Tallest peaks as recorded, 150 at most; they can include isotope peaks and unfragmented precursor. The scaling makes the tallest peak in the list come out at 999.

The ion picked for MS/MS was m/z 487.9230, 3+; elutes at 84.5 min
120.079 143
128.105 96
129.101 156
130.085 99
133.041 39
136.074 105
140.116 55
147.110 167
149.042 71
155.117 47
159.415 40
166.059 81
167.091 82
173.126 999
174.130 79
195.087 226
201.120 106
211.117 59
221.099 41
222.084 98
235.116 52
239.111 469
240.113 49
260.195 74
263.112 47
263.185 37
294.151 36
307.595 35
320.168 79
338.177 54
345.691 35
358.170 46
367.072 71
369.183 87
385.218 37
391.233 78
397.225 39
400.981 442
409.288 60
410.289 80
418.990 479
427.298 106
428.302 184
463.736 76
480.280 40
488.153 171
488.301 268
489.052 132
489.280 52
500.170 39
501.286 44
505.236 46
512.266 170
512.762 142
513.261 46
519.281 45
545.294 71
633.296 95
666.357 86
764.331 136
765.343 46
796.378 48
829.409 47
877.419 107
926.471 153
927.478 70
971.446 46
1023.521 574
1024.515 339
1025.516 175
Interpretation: TVTHPPYFQMIK
Posterior probability: 99%
Formula: C69H104N16O17S | Precursor error: -1.0 ppm | Intensity explained: 50% | Backbone bonds with an ion: 9 of 11
Interpreted peaks: 147.110 = y1, 260.195 = y2, 391.233 = y3, 519.281 = y4, 666.357 = y5, 829.409 = y6, 926.471 = y7, 463.736 = y7++, 1023.521 = y8, 512.266 = y8++, 201.120 = b2, 796.378 = b7, 129.101 = y1-H2O, 130.085 = y1-NH3, 173.126 = a2, 211.117 = TH-CO internal, 221.099 = TH-H2O internal, 235.116 = HP internal, 239.111 = TH internal, 320.168 = VTH-H2O internal, 338.177 = VTH internal, 358.170 = PPY internal, 505.236 = PPYF internal, 633.296 = PPYFQ internal, 764.331 = PPYFQM internal, 120.079 = immonium F, 136.074 = immonium Y, 174.130 = a2 isotope, 240.113 = TH internal isotope, 927.478 = y7 isotope

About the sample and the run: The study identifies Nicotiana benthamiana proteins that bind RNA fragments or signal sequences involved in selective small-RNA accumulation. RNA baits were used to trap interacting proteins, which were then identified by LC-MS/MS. Sample details: organism: Nicotiana benthamiana. Digestion protease: trypsin. Mass spectrometer Orbitrap Exploris 480, fragmentation HCD.